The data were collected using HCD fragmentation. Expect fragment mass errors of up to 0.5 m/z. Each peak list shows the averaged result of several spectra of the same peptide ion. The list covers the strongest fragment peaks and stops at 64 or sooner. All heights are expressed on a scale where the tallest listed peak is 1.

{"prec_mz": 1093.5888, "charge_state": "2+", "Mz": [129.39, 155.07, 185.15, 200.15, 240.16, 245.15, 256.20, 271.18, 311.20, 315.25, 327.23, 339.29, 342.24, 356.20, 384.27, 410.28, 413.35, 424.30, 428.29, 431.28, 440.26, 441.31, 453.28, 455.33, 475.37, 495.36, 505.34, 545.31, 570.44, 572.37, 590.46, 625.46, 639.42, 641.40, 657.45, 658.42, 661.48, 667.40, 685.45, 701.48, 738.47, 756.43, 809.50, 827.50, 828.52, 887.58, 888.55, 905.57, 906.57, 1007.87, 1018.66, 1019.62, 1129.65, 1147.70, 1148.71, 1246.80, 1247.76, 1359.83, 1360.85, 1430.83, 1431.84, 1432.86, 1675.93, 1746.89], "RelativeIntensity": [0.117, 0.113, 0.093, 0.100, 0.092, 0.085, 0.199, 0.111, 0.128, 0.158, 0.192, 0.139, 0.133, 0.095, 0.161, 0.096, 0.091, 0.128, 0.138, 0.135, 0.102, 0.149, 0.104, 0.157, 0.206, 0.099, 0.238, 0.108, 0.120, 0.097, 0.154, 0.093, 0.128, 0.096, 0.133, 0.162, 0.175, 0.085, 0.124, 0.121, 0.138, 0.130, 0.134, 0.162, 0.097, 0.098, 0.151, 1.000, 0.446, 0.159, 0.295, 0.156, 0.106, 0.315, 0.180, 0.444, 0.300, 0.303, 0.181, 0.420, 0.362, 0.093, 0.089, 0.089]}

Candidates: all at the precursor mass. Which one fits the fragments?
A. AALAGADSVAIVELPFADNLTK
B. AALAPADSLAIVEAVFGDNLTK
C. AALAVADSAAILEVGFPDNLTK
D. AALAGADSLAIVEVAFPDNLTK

Answer: A
Ion types: b and y; matched: 17 for A, 6 for B, 4 for C and 9 for D.

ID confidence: confident
Fragment assignments: 905.57 is y8 | 906.57 is y8 13C | 1246.80 is y11 | 1430.83 is y13 | 1431.84 is y13 13C | 1147.70 is y10 | 1359.83 is y12 | 1247.76 is y11 13C | 1018.66 is y9 | 475.37 is y4 | 256.20 is b3 | 327.23 is b4 | 1148.71 is y10 13C | 661.48 is y6 | 827.50 is b10 | 384.27 is b5 | 455.33 is b6 | 1019.62 is y9 13C | 590.46 is y5 | 888.55 is y8-NH3 | 738.47 is b9-H2O | 809.50 is b10-H2O | 657.45 is b8 | 756.43 is b9 | 639.42 is b8-H2O | 570.44 is b7 | 1129.65 is y10-H2O | 887.58 is y8-H2O | 828.52 is b10 13C | 572.37 is y5-H2O